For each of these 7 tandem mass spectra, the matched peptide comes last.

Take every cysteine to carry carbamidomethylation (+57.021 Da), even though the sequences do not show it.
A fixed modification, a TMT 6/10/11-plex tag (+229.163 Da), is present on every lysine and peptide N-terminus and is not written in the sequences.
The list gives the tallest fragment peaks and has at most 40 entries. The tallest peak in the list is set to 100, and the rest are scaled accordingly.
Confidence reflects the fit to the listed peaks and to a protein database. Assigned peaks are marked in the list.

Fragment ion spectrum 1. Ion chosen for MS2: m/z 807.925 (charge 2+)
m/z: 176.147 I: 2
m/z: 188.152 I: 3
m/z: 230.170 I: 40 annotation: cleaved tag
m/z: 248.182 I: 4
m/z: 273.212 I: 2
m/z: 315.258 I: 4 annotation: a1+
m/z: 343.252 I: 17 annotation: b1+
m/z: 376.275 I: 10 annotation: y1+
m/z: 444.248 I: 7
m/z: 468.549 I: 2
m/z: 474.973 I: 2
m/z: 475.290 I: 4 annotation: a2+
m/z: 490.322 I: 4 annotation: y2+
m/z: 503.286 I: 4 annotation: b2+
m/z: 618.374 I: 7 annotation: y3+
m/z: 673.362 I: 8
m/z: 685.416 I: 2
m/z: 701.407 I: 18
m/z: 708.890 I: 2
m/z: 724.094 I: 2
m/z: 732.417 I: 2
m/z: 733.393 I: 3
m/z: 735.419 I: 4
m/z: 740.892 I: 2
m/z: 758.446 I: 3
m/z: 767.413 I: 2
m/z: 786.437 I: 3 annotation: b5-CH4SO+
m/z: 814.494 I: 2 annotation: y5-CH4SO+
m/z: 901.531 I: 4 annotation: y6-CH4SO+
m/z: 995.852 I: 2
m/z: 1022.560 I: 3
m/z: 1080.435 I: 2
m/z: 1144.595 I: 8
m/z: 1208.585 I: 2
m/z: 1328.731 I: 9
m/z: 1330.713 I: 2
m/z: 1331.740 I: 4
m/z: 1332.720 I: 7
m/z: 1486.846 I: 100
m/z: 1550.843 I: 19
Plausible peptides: {"LCM(+15.99)SLM(+15.99)QNK": 0.98}

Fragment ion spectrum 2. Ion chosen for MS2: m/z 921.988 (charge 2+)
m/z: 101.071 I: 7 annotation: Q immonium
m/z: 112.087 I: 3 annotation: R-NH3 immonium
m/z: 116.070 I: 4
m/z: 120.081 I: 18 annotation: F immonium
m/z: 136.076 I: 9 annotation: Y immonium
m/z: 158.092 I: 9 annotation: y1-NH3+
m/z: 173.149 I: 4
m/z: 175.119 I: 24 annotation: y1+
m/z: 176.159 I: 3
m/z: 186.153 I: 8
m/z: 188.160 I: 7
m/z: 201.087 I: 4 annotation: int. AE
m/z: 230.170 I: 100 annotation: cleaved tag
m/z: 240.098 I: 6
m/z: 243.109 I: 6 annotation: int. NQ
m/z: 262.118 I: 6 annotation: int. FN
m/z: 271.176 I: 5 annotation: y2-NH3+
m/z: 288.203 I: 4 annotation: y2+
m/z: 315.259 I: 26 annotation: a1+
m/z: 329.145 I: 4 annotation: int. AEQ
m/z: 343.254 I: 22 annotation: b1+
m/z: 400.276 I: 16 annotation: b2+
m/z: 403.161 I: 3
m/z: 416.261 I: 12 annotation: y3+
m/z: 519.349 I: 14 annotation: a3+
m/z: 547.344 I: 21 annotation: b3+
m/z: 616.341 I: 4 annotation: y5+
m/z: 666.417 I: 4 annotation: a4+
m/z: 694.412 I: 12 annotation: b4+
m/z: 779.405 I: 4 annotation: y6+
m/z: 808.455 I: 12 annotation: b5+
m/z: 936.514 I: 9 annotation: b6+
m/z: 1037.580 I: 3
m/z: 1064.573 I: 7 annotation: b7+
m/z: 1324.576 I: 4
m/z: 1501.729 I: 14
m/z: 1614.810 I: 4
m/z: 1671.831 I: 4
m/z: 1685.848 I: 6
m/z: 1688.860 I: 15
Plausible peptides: {"IGFFNQQYAEQLR": 0.99}

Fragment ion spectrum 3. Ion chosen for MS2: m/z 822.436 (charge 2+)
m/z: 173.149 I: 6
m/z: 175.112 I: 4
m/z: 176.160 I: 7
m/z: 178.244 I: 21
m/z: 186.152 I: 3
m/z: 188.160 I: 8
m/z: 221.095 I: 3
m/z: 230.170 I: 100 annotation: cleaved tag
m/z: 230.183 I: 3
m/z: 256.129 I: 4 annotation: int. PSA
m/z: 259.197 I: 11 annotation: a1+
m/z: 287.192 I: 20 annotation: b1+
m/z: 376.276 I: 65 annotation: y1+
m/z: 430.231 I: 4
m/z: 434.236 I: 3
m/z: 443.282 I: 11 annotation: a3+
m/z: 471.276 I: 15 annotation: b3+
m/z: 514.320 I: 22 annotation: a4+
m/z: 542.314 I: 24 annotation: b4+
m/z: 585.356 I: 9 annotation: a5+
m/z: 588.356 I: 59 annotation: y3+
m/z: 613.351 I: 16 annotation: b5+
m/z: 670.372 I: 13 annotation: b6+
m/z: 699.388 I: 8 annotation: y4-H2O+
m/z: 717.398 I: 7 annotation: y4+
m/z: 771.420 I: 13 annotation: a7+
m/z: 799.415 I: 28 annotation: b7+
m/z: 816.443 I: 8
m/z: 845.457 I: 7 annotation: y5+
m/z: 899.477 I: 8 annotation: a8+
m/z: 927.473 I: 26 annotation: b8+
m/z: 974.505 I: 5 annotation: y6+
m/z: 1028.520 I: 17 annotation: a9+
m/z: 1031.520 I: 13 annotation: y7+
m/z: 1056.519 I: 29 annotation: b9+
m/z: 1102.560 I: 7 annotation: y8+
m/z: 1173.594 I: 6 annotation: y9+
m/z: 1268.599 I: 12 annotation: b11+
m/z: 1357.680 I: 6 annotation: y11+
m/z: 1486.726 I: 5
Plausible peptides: {"GPSAAGEQEPDK": 0.99}

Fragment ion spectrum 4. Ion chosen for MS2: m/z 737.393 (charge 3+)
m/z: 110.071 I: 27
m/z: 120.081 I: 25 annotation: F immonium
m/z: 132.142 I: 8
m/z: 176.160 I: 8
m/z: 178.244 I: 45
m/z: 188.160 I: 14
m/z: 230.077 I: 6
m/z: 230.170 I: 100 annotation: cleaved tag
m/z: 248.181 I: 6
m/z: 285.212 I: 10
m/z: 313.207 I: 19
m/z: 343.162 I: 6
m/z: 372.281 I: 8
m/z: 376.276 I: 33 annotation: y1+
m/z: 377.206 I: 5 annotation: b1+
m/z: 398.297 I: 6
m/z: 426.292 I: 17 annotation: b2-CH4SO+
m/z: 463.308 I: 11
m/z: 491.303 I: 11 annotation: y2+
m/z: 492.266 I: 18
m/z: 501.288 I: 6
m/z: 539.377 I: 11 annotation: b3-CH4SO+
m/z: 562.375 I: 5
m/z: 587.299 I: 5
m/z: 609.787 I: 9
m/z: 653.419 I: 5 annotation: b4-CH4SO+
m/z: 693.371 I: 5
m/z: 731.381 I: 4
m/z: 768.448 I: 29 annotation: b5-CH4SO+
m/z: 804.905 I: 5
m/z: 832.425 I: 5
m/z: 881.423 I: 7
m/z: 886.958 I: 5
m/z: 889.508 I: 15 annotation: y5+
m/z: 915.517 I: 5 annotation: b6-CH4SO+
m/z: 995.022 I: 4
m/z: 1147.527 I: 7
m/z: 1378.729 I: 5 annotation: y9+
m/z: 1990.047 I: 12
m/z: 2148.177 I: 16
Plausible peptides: {"M(+15.99)LLNDFLNDQNRDK": 0.90}

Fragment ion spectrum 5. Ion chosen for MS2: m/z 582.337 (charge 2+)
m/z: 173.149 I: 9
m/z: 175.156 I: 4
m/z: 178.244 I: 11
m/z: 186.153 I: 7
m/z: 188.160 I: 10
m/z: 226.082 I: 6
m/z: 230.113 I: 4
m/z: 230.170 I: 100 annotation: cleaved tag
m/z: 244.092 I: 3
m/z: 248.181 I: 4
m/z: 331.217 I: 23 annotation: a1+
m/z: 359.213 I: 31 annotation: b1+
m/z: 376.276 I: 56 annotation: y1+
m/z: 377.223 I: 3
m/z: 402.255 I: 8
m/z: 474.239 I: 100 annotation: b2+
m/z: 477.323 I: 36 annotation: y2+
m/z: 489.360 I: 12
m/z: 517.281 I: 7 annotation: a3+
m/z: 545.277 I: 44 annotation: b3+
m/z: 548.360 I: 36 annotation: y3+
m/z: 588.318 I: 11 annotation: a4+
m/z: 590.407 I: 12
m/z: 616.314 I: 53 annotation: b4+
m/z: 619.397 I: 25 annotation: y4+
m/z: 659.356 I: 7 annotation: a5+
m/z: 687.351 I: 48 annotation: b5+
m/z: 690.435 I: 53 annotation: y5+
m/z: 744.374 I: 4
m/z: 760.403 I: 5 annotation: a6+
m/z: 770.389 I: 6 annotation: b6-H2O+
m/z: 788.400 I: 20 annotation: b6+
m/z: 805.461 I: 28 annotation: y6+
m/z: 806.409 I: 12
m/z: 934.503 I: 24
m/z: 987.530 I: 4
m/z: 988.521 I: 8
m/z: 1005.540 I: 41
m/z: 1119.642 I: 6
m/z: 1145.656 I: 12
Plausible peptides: {"EDAAATK": 0.99}

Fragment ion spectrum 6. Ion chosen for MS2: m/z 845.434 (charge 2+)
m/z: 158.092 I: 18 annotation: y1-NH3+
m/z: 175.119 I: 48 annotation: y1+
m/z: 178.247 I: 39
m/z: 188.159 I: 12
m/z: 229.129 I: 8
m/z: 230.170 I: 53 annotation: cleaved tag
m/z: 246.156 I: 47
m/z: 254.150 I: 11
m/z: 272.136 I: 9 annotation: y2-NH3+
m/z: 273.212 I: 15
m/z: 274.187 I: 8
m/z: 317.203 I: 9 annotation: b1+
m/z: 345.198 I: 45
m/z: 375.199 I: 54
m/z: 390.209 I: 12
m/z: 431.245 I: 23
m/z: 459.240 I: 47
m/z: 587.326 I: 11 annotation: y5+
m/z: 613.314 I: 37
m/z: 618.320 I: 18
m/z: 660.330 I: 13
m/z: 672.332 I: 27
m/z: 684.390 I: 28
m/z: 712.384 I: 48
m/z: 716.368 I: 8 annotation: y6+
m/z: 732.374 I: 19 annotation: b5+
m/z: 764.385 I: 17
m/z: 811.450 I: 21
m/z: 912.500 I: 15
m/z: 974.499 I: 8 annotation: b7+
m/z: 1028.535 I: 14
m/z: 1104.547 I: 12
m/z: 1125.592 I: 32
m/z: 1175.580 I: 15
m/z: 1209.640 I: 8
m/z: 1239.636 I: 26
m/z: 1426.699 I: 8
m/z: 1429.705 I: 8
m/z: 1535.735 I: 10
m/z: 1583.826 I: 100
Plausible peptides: {"STGQELEEAVQNR": 0.90}

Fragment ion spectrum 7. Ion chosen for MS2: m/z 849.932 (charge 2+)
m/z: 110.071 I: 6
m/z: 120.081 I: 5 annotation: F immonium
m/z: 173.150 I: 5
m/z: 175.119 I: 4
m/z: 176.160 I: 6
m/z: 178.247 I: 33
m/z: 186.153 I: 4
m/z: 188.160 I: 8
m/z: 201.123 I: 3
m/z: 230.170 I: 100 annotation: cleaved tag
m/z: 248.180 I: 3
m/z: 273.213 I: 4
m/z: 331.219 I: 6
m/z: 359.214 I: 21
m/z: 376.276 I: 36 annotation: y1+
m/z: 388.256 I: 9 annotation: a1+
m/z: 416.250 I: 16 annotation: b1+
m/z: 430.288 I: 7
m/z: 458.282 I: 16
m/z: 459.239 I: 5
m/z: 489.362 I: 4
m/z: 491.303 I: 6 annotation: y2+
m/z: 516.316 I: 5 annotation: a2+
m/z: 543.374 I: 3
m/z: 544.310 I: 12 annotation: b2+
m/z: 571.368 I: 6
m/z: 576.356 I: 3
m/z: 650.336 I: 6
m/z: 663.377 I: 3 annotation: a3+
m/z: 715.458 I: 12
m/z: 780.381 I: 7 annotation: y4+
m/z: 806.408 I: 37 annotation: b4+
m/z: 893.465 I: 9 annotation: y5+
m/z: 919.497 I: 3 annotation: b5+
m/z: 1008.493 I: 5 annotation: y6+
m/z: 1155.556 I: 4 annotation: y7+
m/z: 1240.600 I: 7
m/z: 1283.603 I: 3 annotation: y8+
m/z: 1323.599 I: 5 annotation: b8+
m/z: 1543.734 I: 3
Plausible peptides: {"WQFDIECDK": 0.99}

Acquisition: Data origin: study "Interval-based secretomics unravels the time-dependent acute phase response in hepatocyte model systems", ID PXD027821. Taxonomy: Homo sapiens. Secretomes dried, processed by SP3, digested with trypsin/LysC, TMT-labelled, pooled, high-pH reversed-phase fractionated into 8 fractions; nanoLC C18 50 cm, DDA on Q Exactive Plus or Orbitrap Fusion Lumos. The protease used was trypsin.